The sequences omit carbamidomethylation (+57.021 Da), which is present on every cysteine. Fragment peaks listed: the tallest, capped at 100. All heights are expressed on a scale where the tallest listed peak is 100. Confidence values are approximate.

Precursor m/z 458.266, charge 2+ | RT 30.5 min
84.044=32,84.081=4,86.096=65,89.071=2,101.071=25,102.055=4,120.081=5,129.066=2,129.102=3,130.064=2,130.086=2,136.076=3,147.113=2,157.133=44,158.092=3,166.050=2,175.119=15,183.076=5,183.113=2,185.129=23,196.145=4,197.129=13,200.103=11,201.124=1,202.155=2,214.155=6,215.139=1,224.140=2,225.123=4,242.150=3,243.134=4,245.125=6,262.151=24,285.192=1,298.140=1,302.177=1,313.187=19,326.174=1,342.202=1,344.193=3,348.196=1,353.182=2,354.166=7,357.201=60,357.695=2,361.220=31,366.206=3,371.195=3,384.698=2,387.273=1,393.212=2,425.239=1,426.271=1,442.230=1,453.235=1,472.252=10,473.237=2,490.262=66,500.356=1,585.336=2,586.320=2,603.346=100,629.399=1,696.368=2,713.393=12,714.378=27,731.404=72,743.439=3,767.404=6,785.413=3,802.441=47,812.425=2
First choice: LAQLEVSR, 0.99
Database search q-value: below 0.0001
Protein: (S)-ureidoglycine aminohydrolase cupin domain-containing protein (KIW84_064325, A0A9D4W9W9)
Position in protein: 61-68
Peak labels: 175.119 -> y1, 262.151 -> y2, 361.220 -> y3, 490.262 -> y4, 603.346 -> y5, 302.177 -> y5^2, 731.404 -> y6, 366.206 -> y6^2, 802.441 -> y7, 185.129 -> b2, 313.187 -> b3, 426.271 -> b4, 158.092 -> y1-NH3, 245.125 -> y2-NH3, 344.193 -> y3-NH3, 472.252 -> y4-H2O, 473.237 -> y4-NH3, 585.336 -> y5-H2O, 586.320 -> y5-NH3, 713.393 -> y6-H2O, 714.378 -> y6-NH3, 357.201 -> y6-H2O^2, 357.695 -> y6-NH3^2, 785.413 -> y7-NH3, 393.212 -> y7-NH3^2, 157.133 -> a2, 285.192 -> a3, 200.103 -> internal-AQ, 214.155 -> internal-QL-CO, 215.139 -> internal-LE-CO, 225.123 -> internal-LE-H2O, 242.150 -> internal-QL, 243.134 -> internal-LE, 342.202 -> internal-LEV, 353.182 -> internal-QLE-H2O, 371.195 -> internal-QLE, 442.230 -> internal-AQLE, 84.044 -> imm(E-H2O), 86.096 -> imm(L/I), 101.071 -> imm(Q), 102.055 -> imm(E)

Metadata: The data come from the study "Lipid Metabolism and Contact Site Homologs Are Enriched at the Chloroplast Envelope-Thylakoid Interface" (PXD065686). The sample derives from Lathyrus oleraceus. Sample conditions: material: chloroplast membrane fraction; extract: sucrose gradient membrane fraction, in-gel tryptic digest. The sample was digested using trypsin. MS instrument: Orbitrap Eclipse.